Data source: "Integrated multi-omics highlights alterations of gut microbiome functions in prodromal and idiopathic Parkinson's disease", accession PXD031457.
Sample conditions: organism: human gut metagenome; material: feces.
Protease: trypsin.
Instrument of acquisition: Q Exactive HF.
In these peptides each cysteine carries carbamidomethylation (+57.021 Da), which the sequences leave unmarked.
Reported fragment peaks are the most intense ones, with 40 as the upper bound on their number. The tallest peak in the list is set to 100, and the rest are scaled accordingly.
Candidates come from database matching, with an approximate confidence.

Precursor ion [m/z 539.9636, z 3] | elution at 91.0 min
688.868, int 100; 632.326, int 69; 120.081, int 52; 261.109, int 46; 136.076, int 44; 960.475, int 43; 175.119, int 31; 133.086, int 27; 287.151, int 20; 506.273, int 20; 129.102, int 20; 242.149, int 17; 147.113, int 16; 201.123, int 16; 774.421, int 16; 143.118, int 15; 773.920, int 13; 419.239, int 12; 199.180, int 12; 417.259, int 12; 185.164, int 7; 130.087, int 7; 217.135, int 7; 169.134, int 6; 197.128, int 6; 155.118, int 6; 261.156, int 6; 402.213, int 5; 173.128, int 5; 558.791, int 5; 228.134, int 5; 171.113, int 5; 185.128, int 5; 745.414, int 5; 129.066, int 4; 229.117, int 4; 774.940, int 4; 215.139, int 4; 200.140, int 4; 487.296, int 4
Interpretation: AGIIFRPVEESPFR (very high, 99%)
PTMs: none
Formula: C75H116N20O20
Calculated mass: 1616.8675 Da
Error: +0.9 ppm
Matched intensity: 65%
Bonds covered: 9 of 13
Measured neutral mass: 1616.869 Da
Order not shown by the fragments: P7-E10, P12-F13
Fragment assignments:
688.868, int 100 y11++; 632.326, int 69 y10++; 120.081, int 52 imm. F; 261.109, int 46 unknown; 136.076, int 44 unknown; 960.475, int 43 y8; 175.119, int 31 y1; 133.086, int 27 unknown; 287.151, int 20 unknown; 506.273, int 20 y4; 129.102, int 20 unknown; 242.149, int 17 b3; 147.113, int 16 unknown; 201.123, int 16 int(VE-CO); 774.421, int 16 y13++ iso1; 143.118, int 15 int(GI-CO); 773.920, int 13 y13++; 419.239, int 12 y3; 199.180, int 12 unknown; 417.259, int 12 int(IFR); 185.164, int 7 unknown; 130.087, int 7 unknown; 217.135, int 7 unknown; 169.134, int 6 int(PV-CO); 197.128, int 6 int(PV); 155.118, int 6 unknown; 261.156, int 6 int(IF); 402.213, int 5 y3-NH3; 173.128, int 5 unknown; 558.791, int 5 y9++; 228.134, int 5 unknown; 171.113, int 5 int(GI); 185.128, int 5 unknown; 745.414, int 5 y12++; 129.066, int 4 b2; 229.117, int 4 int(VE); 774.940, int 4 unknown; 215.139, int 4 unknown; 200.140, int 4 unknown; 487.296, int 4 unknown